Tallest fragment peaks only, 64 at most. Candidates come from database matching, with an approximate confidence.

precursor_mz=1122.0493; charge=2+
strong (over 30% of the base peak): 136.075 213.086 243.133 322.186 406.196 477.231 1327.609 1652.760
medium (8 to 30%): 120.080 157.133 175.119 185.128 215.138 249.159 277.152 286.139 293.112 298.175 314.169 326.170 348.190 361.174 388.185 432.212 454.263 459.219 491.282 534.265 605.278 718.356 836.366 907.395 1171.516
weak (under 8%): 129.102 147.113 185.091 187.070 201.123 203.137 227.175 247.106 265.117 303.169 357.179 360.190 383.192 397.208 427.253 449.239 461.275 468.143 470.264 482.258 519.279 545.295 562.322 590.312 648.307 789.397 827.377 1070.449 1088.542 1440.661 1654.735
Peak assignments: 175.12 [y1], 286.14 [b3], 470.26 [b5], 605.28 [y5], 718.36 [y6], 789.40 [y7], 1088.54 [y10]
Candidate: GDILADGPSTDLGELALGQNMR [0.90]
PTMs: none | Elemental formula: C93H155N27O35S | Error: -2.6 ppm | Explained intensity: 7% | Bond coverage: 7 of 21 | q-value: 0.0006 | Neutral mass: 2242.084 Da | Order not shown by the fragments: G1-I3, L4-A5, D6-L12, G13-L15, G18-M21

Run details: Digestion was done with trypsin. The mass spectrometer was Q Exactive. Fragment m/z values are singly charged equivalents where a charge could be assigned, and as recorded otherwise.